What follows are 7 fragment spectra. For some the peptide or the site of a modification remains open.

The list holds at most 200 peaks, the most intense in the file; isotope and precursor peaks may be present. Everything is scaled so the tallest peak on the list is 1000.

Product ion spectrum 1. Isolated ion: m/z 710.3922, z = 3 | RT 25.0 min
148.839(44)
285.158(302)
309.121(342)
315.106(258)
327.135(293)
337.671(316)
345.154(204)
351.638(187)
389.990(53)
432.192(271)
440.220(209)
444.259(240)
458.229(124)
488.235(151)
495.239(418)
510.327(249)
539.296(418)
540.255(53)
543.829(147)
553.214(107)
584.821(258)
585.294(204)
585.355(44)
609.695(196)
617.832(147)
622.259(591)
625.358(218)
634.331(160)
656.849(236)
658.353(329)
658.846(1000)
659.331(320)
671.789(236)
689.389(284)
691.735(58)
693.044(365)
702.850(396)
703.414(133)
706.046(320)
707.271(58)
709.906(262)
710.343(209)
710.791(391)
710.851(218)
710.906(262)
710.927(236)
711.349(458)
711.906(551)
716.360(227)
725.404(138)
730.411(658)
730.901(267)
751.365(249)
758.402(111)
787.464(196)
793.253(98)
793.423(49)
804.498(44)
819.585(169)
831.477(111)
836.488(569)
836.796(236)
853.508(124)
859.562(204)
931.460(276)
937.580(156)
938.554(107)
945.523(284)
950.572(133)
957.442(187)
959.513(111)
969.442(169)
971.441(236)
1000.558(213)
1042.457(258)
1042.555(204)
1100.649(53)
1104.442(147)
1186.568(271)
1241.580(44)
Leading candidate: ETNLVISKAEVNQGNTVK[Carbamidomethyl]K
Posterior probability: 0.30
Other candidates: ETNLVISKAEVNQGNTVKK[Carbamidomethyl] (confidence 0.05); other (confidence 0.65)
Fragment ions for the first candidate:
703.41 y6
831.48 y7
945.52 y8
730.41 y13++
836.49 y15++
1000.56 y18++
458.23 b4
327.14 b3-H2O
440.22 b4-H2O
539.30 b5-H2O
938.55 b9-H2O

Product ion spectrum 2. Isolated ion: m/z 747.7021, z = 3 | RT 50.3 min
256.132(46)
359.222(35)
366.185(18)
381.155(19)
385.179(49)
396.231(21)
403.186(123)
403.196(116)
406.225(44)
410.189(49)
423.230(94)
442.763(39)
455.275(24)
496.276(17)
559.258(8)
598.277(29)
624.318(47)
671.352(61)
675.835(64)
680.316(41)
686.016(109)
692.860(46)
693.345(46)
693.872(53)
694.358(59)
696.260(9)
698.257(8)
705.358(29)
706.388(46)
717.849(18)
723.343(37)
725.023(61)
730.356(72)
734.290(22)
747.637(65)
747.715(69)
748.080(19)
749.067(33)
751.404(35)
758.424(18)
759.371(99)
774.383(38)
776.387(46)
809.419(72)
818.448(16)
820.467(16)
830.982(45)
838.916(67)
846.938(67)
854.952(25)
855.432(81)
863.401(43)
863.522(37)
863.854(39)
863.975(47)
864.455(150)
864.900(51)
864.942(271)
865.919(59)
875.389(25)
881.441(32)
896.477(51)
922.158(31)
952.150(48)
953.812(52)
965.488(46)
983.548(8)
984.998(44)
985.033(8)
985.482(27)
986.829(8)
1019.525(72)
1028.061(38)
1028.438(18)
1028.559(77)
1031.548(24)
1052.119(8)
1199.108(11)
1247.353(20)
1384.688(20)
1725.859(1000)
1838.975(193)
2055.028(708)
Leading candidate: SVSELPIMHQDWLN[Ammonia-loss]GKEFK
Posterior probability: 0.35
Other candidates: other (confidence 0.65)
Fragment ions:
423.23 y3
705.36 y6
818.45 y7
624.32 y10++
1384.69 y11
1725.86 y14
1838.98 y15
2055.03 y17
403.19 b4
256.13 b3-H2O
385.18 b4-H2O
965.49 b17-H2O++
747.72 prec+++
381.16 int HQD
396.23 int LN[Ammonia-loss]GK
455.28 int LPIM

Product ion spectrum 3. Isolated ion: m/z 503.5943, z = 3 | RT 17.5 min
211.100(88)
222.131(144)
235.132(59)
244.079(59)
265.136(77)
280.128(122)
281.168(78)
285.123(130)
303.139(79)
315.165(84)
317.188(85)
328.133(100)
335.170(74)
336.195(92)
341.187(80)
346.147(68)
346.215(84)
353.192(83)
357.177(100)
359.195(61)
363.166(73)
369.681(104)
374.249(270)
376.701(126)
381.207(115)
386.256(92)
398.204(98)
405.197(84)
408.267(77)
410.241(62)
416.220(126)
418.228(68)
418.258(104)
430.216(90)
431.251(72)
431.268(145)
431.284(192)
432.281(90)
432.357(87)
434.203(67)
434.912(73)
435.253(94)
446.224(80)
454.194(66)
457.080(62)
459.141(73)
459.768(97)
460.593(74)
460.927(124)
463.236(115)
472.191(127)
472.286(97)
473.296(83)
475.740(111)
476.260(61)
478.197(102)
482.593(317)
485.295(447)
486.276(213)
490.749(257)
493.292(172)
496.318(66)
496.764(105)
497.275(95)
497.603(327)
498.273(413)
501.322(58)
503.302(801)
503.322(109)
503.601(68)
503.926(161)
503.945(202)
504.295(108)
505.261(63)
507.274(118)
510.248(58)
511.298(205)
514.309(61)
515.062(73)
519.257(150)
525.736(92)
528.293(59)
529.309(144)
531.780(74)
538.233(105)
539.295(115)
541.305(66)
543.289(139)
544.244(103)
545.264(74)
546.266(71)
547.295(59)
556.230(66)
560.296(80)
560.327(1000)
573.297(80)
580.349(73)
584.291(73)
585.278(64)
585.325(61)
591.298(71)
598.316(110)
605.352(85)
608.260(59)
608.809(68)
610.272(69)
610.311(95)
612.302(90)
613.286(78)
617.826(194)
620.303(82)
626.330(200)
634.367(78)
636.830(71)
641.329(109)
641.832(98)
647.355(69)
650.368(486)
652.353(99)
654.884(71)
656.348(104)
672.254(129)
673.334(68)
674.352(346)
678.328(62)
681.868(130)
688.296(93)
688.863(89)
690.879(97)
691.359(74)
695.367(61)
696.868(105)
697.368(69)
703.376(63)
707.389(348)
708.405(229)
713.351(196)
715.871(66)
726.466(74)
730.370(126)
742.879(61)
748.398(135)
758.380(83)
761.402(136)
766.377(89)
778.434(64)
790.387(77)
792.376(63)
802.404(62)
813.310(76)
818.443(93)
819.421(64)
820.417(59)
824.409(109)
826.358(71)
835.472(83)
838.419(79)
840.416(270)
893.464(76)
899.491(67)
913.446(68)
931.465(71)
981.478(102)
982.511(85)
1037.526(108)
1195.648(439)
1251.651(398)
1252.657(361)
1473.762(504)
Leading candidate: EK[Carbamidomethyl]TLSDQFEAKR
Posterior probability: 0.15
Other candidates: [Carbamidomethyl]-EKTLSDQFEAKR (confidence 0.10); E[Carbamidomethyl]KTLSDQFEAKR (confidence 0.05); other (confidence 0.70)
Fragment ions for the first candidate:
374.25 y3
650.37 y5
778.43 y6
893.46 y7
490.75 y8++
547.30 y9++
315.17 b2
416.22 b3
529.31 b4
430.22 b7++
485.30 y4-H2O
486.28 y4-NH3
761.40 y6-NH3
381.21 y6-NH3++
681.87 y11-NH3++
398.20 b3-H2O
511.30 b4-H2O
598.32 b5-H2O
713.35 b6-H2O
357.18 b6-H2O++
497.60 prec-H2O+++
503.60 prec+++

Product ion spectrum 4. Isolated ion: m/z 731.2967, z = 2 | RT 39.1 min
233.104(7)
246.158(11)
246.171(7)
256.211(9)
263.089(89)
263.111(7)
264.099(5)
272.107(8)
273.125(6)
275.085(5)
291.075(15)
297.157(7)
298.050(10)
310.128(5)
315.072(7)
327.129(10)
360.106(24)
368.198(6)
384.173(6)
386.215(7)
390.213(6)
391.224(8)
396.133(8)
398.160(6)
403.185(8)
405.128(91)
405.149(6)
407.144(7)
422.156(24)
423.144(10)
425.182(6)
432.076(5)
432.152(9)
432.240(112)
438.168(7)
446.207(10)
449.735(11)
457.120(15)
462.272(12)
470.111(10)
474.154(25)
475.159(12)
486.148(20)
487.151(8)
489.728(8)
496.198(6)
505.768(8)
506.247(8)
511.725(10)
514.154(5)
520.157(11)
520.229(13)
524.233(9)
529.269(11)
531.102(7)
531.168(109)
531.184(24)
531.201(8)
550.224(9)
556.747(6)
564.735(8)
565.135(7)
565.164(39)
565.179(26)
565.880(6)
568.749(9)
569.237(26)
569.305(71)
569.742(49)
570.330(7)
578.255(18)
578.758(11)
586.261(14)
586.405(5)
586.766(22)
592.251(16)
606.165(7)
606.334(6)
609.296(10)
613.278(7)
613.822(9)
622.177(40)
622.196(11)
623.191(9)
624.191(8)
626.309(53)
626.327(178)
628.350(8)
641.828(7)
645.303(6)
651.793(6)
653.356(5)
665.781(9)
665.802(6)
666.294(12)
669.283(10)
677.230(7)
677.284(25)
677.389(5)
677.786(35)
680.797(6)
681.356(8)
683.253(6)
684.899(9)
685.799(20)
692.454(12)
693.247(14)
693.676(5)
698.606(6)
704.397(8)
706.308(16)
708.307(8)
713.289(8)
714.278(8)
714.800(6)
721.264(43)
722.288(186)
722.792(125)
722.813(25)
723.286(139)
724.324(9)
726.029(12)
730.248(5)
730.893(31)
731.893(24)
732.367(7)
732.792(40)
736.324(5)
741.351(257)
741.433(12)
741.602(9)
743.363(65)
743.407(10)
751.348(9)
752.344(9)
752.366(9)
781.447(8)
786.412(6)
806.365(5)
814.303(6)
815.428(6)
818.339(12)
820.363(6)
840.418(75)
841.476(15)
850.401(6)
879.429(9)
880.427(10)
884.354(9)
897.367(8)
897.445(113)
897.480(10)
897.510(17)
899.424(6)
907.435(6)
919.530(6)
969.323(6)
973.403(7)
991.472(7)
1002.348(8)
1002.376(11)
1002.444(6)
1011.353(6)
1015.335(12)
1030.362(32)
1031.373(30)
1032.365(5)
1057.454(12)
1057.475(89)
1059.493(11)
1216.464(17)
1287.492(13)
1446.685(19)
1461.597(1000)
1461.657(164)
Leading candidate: C[Pyro-carbamidomethyl]FNC[Carbamidomethyl]GVDGHWAR
Posterior probability: 0.75
Other candidates: other (confidence 0.25)
Fragment ions:
246.16 y2
432.24 y3
569.31 y4
626.31 y5
741.35 y6
840.42 y7
897.45 y8
1057.45 y9
586.26 y10++
405.13 b3
565.16 b4
622.18 b5
721.26 b6
1030.36 b9
1216.46 b10
1287.49 b11
609.30 y5-NH3
724.32 y6-NH3
879.43 y8-H2O
880.43 y8-NH3
520.23 y9-H2O++
263.09 a2
722.29 prec-H2O++
1461.60 prec
422.16 int FNC[Carbamidomethyl]
496.20 int DGHW
722.79 prec-H2O++ 13C
1031.37 b9 13C

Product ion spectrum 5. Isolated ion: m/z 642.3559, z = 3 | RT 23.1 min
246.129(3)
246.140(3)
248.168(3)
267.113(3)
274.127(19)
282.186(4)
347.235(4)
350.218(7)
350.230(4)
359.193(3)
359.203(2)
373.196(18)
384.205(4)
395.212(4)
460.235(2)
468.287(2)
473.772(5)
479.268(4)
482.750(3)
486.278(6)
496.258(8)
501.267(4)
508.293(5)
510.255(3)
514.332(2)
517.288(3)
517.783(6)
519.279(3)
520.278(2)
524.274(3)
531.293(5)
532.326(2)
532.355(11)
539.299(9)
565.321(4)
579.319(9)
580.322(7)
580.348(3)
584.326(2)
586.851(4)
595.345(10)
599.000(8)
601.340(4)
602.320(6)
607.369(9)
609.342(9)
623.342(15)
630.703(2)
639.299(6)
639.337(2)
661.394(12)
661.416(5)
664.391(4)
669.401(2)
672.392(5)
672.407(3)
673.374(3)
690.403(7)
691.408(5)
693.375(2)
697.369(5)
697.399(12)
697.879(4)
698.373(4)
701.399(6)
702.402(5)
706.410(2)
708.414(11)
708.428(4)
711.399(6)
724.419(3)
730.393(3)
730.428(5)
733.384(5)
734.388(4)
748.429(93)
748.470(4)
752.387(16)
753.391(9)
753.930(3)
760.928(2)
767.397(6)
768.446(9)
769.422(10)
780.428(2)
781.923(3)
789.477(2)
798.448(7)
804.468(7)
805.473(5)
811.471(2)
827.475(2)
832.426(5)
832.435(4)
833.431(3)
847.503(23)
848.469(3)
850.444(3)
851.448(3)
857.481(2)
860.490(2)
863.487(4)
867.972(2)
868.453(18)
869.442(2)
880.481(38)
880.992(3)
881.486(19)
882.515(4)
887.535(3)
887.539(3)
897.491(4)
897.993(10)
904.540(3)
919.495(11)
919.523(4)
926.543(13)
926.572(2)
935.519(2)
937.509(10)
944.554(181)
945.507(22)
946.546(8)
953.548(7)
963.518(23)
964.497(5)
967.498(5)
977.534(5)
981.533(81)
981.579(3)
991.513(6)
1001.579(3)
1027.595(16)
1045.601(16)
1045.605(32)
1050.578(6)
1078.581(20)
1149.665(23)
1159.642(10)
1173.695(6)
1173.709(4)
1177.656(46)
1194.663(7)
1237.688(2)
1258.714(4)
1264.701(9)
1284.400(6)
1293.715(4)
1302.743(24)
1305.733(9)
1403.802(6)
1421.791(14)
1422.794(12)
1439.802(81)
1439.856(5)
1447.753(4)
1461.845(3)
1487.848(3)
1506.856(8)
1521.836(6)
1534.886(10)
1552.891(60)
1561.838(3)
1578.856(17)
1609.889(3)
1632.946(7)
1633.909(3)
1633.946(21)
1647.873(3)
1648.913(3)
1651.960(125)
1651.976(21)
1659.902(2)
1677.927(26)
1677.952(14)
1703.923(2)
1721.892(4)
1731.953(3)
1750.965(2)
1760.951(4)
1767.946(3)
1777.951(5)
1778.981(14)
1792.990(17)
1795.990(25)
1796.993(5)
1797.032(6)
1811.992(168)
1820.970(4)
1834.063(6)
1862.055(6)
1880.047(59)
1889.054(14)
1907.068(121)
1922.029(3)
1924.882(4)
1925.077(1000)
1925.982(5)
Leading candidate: LC[Carbamidomethyl]VLHEKTPVSEK[Carbamidomethyl]VTK
Posterior probability: 0.80
Other candidates: other (confidence 0.20)
Fragment ions:
248.17 y2
347.24 y3
532.36 y4
661.39 y5
748.43 y6
847.50 y7
944.55 y8
1045.60 y9
1173.70 y10
1302.74 y11
1439.80 y12
1552.89 y13
1651.96 y14
1811.99 y15
274.13 b2
373.20 b3
486.28 b4
623.34 b5
752.39 b6
880.48 b7
981.53 b8
1078.58 b9
1177.66 b10
1264.70 b11
697.37 b12++
1578.86 b13
1677.93 b14
1778.98 b15
730.43 y6-H2O
926.54 y8-H2O
1027.60 y9-H2O
1421.79 y12-H2O
711.40 y12-H2O++
1534.89 y13-H2O
1633.95 y14-H2O
897.49 y15-H2O++
897.99 y15-NH3++
963.52 b8-H2O
964.50 b8-NH3
482.75 b8-NH3++
1159.64 b10-H2O
1561.84 b13-NH3
1659.90 b14-H2O
1760.95 b15-H2O
246.13 a2
595.35 a5
1149.67 a10
1750.97 a15
1925.08 prec
267.11 int HE
395.21 int HEK
479.27 int VLHE
496.26 int HEKT
508.29 int LHEK
510.26 int C[Carbamidomethyl]VLH
697.40 int PVSEK[Carbamidomethyl]V
753.39 b6 13C
881.49 b7 13C
1422.79 y12-H2O 13C

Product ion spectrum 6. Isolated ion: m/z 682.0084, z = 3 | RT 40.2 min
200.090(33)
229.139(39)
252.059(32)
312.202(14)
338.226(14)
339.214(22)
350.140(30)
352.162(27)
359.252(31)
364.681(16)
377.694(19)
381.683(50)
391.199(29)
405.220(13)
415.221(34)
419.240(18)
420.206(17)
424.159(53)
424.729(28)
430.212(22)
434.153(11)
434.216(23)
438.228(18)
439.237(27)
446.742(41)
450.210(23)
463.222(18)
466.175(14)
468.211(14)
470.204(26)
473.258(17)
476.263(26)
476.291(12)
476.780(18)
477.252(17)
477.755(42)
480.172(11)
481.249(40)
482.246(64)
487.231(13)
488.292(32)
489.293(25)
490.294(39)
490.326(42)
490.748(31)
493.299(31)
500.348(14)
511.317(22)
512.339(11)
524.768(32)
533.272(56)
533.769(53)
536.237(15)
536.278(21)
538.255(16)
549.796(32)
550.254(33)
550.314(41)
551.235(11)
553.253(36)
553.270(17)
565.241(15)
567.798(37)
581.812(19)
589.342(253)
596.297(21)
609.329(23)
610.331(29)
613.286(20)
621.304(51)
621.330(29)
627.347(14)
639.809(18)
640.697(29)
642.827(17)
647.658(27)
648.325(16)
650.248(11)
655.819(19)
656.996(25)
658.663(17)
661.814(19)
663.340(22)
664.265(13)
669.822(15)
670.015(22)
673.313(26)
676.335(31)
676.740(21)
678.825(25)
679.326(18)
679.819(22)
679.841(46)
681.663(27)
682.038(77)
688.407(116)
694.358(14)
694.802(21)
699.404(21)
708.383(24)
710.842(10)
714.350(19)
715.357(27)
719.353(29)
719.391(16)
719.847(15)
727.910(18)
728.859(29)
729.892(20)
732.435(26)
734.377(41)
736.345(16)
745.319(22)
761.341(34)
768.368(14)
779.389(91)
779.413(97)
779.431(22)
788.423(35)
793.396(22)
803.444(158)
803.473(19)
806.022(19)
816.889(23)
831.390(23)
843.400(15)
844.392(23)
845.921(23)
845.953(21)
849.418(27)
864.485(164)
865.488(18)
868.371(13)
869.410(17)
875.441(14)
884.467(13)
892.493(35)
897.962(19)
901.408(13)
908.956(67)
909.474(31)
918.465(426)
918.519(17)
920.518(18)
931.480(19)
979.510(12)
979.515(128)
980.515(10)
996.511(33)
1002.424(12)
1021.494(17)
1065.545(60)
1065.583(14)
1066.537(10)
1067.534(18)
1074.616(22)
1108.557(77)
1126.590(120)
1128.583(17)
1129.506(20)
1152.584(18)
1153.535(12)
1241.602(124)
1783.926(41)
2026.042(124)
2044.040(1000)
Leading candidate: NIKHN[Deamidated]GNISFDDVTEIAR
Posterior probability: 0.60
Other candidates: NIKHNGN[Deamidated]ISFDDVTEIAR (confidence 0.35)
Fragment ions for the first candidate:
359.25 y3
488.29 y4
589.34 y5
688.41 y6
803.44 y7
918.47 y8
1065.55 y9
533.27 y9++
1152.58 y10
908.96 y16++
493.30 b4
779.39 b7
892.49 b8
446.74 b8++
979.52 b9
1126.59 b10
1241.60 b11
621.30 b11++
678.83 b12++
843.40 b15++
524.77 y9-NH3++
338.23 b3-H2O
476.26 b4-NH3
648.33 b6-NH3
381.68 b7-NH3++
875.44 b8-NH3
438.23 b8-NH3++
481.25 b9-H2O++
1108.56 b10-H2O
669.82 b12-H2O++
719.35 b13-H2O++
864.49 a8
676.34 prec-NH3+++
2044.04 prec
350.14 int SFD
415.22 int TEIA
463.22 int ISFD
533.77 y9++ 13C
679.33 b12++ 13C
865.49 a8 13C
980.52 b9 13C

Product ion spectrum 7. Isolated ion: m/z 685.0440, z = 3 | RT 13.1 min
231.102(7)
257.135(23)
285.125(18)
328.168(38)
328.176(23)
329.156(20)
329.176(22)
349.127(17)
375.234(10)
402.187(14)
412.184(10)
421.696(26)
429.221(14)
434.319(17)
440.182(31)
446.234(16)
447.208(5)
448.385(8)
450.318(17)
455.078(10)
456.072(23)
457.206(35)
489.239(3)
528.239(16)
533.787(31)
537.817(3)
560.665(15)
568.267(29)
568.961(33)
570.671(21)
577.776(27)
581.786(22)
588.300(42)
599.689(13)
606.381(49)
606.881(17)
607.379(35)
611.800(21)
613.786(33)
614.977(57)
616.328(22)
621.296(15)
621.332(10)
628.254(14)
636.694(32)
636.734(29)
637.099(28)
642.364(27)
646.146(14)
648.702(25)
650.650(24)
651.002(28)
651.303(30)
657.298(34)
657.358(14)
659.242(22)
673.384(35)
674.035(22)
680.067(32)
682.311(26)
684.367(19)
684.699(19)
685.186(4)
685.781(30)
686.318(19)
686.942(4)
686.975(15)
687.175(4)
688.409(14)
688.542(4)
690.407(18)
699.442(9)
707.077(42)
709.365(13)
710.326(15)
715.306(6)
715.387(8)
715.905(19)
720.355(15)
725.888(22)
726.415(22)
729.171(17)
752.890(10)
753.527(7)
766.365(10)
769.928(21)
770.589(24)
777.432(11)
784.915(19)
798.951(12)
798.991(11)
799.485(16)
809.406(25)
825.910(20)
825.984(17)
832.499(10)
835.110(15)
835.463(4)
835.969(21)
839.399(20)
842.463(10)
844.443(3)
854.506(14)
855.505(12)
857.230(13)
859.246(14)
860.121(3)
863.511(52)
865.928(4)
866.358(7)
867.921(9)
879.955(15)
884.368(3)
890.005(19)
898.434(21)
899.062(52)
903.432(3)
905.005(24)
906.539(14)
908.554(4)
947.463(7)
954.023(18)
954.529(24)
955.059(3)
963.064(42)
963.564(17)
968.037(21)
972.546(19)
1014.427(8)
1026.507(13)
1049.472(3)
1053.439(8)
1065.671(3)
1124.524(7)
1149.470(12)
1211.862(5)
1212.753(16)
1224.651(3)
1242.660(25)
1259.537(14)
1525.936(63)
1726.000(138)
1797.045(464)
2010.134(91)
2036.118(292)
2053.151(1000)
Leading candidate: no reliable match

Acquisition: Source organism: Arabidopsis thaliana. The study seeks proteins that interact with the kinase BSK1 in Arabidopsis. Recorded for this sample: material: seedlings; time: 10 days; extract: anti-GFP immunoprecipitation. Proteins were proteolysed with trypsin. Instrument = timsTOF Pro; fragmentation = CID.